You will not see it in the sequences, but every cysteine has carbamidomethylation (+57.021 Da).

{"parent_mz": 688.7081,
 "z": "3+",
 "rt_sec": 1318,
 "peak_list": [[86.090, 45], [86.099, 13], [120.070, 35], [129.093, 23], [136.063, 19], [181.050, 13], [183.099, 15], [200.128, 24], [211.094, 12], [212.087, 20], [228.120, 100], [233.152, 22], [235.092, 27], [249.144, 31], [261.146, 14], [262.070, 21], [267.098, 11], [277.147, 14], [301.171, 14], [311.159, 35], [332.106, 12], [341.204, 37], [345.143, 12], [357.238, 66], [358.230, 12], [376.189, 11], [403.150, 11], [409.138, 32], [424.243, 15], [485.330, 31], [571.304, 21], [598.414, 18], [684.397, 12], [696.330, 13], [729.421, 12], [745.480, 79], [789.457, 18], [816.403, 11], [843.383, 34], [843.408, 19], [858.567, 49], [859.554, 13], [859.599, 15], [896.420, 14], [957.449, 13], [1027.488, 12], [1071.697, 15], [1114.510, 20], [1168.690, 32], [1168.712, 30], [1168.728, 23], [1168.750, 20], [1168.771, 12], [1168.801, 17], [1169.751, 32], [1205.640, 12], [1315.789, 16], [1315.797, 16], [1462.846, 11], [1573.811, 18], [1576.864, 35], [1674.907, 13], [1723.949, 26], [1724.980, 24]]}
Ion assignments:
m/z 86.10: Imm-L/I
m/z 598.41: y5
m/z 745.48: y6
m/z 858.57: y7
m/z 896.42: b7
m/z 1071.70: y9
m/z 1168.75: y10
m/z 1315.80: y11
m/z 1462.85: y12
m/z 1576.86: y13
m/z 1723.95: y14
Best candidate: INLFNM(+15.99)FPNVIFLKPLK (60%); INLFNM(+15.99)FPNVIFIKPLK (25%)

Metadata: Experimental condition: organism: Helicobacter pylori. The peptides result from digestion with trypsin.